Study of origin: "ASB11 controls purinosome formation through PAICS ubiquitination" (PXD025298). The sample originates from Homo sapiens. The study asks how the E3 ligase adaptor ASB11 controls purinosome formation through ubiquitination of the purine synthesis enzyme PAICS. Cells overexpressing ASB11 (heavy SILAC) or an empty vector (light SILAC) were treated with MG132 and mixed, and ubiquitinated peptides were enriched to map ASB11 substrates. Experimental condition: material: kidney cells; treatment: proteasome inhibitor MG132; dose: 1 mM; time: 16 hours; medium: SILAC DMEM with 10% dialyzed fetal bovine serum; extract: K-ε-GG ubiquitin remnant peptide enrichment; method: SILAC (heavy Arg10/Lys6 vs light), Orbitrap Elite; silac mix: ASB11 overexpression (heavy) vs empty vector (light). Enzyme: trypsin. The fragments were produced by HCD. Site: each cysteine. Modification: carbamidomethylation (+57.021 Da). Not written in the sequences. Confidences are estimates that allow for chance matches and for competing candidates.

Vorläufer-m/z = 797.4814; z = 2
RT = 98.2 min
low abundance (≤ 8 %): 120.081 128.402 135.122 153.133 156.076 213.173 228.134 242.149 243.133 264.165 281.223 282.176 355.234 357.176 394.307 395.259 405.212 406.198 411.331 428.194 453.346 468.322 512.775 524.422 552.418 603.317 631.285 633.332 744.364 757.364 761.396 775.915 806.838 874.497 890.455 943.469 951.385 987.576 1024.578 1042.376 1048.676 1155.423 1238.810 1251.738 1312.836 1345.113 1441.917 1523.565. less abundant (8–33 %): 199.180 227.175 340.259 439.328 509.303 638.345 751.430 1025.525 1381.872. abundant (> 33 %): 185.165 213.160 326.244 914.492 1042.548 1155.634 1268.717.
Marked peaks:
153.133: y1
282.176: y2
395.259: y3
509.303: y4
638.345: y5
751.430: y6
914.492: y7
1042.548: y8
1155.634: y9
1268.717: y10
213.160: b2
326.244: b3
439.328: b4
135.122: y1-H2O
264.165: y2-H2O
1025.525: y8-NH3
512.775: y8-H2O++
185.165: a2
411.331: a4
199.180: int LL-CO
227.175: int LL
228.134: int NL
242.149: int LQ
243.133: int LE
340.259: int LLL
355.234: int LLQ
357.176: int LEN
405.212: int LQY
406.198: int YLE
468.322: int LLLQ
ID: LVLLLQYLENLEK[+6.0201]
ID confidence: secure
Modified residues: a heavy SILAC label on K13
Molecular formula: C69[13C]6H126N16O21
Monoisotopic mass: 1592.9485 Da
Precursor error: -0.1 ppm
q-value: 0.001
Protein match: Serine/threonine-protein kinase SMG1 (SMG1, Q96Q15)
Taxon: Homo sapiens
Precursor neutral mass: 1592.948 Da
Residues whose order the peaks leave open: L1-V2